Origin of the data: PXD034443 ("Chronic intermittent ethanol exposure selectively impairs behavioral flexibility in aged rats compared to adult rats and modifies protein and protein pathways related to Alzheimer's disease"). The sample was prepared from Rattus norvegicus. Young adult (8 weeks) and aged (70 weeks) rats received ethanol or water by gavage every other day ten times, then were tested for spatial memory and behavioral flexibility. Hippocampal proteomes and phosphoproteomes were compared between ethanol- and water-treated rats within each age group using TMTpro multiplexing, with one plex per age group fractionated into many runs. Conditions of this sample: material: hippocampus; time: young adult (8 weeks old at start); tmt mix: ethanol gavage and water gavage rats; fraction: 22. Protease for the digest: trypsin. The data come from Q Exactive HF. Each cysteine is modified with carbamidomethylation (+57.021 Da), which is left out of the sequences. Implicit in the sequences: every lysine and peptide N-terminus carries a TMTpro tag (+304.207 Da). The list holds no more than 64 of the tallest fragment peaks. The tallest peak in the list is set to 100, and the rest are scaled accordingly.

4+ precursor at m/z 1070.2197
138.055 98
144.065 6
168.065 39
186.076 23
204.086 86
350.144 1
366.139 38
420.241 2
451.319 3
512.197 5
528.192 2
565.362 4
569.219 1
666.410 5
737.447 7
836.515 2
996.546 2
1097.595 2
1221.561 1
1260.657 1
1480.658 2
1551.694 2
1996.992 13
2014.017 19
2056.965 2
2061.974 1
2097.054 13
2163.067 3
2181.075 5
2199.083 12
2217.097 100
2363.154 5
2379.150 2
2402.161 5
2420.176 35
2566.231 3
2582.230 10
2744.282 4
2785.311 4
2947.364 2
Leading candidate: DYGNYTCVATNK carrying about 2264 Da of N-glycan of unsettled composition
Match confidence: fairly high
Observed mass: 4276.850 Da
Marked peaks: ox HexNAc fragment = 138.06, ox HexNAc fragment = 144.07, ox HexNAc-2H2O = 168.07, ox HexNAc-H2O = 186.08, ox HexNAc = 204.09, ox HexHexNAc = 366.14, b1 = 420.24, y1 = 451.32, ox HexHexNAcFuc = 512.20, ox Hex2HexNAc = 528.19, y2 = 565.36, y3 = 666.41, y4 = 737.45, y5 = 836.52, y6 = 996.55, y7 = 1097.60, y8 = 1260.66, Y0 = 2014.02, Y1 = 2217.10, Y1+Fuc = 2363.15, Y2 = 2420.18, Y2+Fuc = 2566.23, Y3 = 2582.23, Y4 = 2744.28